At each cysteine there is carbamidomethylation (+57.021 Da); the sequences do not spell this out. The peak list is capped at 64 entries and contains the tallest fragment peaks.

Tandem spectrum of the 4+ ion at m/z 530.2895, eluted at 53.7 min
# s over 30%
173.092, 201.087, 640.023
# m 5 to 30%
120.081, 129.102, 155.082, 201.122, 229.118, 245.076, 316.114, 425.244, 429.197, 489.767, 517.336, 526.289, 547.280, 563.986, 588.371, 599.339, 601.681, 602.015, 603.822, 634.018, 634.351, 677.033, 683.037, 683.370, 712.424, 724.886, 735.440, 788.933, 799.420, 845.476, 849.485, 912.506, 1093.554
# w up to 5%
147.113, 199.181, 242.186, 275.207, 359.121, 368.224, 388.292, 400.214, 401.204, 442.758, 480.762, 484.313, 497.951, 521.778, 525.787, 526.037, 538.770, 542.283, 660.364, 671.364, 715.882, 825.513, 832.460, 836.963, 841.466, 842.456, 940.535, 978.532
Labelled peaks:
y1 147.113
y2 275.207
y3 388.292
y4 517.336
y5 588.371
y6 735.440
y6(2+) 368.224
y7 849.485
y7(2+) 425.244
y8 978.532
y8(2+) 489.767
y9 1093.554
y9(2+) 547.280
y10(2+) 603.822
y11(2+) 660.364
y12(2+) 724.886
y13(2+) 788.933
y13(3+) 526.289
y14(2+) 845.476
y14(3+) 563.986
y15(3+) 601.681
y16(3+) 640.023
y17(3+) 683.037
b2 201.087
b3 316.114
b4 429.197
b5 542.283
b7 799.420
b7(2+) 400.214
b8 912.506
y1-H2O 129.102
y7-NH3 832.460
y8-H2O(2+) 480.762
y9-NH3(2+) 538.770
y12-H2O(2+) 715.882
y14-NH3(2+) 836.963
a2 173.092
a4 401.204
p-H2O(4+) 525.787
p-NH3(4+) 526.037
int(DI-CO) 201.122
int(DI) 229.118
int(IK) 242.186
int(ED) 245.076
int(DEN) 359.121
int(IIKE) 484.313
imm. F 120.081
y15(3+) isotope 602.015
y17(3+) isotope 683.370
Possible identities: {"AEDIIKEIIDENFAELKK": "99%"}
Modified residues: none; Chemical formula: C95H156N22O32; Precursor mass error: +1.6 ppm; Explained intensity: 87%; Bonds covered: 17 of 17

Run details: Experimental condition: run type: standard. The method of fragmentation was HCD. Origin: chemical peptide synthesis.